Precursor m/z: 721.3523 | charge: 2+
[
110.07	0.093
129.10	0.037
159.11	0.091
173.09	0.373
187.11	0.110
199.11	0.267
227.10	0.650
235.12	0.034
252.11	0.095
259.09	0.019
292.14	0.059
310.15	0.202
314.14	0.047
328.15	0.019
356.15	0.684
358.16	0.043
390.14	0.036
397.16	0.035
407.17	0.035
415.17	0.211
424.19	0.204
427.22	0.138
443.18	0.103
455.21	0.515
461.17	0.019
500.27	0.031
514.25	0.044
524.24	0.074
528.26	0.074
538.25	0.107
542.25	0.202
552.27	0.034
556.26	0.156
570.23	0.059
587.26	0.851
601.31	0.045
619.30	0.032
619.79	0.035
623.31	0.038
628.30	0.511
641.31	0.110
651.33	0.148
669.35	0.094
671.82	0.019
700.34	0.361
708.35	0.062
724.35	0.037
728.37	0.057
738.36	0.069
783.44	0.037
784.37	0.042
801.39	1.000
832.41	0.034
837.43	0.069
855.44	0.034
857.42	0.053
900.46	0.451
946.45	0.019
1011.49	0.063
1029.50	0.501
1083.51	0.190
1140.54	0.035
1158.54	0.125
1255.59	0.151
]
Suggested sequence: VSPEEVTIYNHPG (confidence 0.99)
PTMs: none | Theoretical neutral mass: 1440.6885 Da | Backbone bonds with an ion: 11 of 12 | Species: Homo sapiens | Stretches of unproven order: P12-G13
Fragment ions: 110.07: immonium H, 159.11: a2, 173.09: y2, 187.11: b2, 199.11: int(PE-CO), 227.10: int(PE), 235.12: int(HP), 252.11: int(NH), 259.09: int(EE), 292.14: y3-H2O, 310.15: y3, 314.14: int(SPE), 356.15: int(PEE), 358.16: int(EEV), 407.17: y4-NH3, 415.17: int(YNH), 424.19: y4, 443.18: int(SPEE), 455.21: int(PEEV), 514.25: a5, 524.24: b5-H2O, 528.26: int(IYNH), 542.25: b5, 556.26: int(PEEVT), 570.23: y5-NH3, 587.26: y5, 619.30: y11-H2O++, 619.79: y11-NH3++, 623.31: b6-H2O, 628.30: y11++, 641.31: b6, 669.35: int(PEEVTI), 671.82: y12++, 700.34: y6, 724.35: b7-H2O, 784.37: y7-NH3, 801.39: y7, 837.43: b8-H2O, 855.44: b8, 900.46: y8, 1011.49: y9-H2O, 1029.50: y9, 1140.54: y10-H2O, 1158.54: y10, 1255.59: y11

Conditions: Taxonomy: Homo sapiens. Dissociation method: HCD.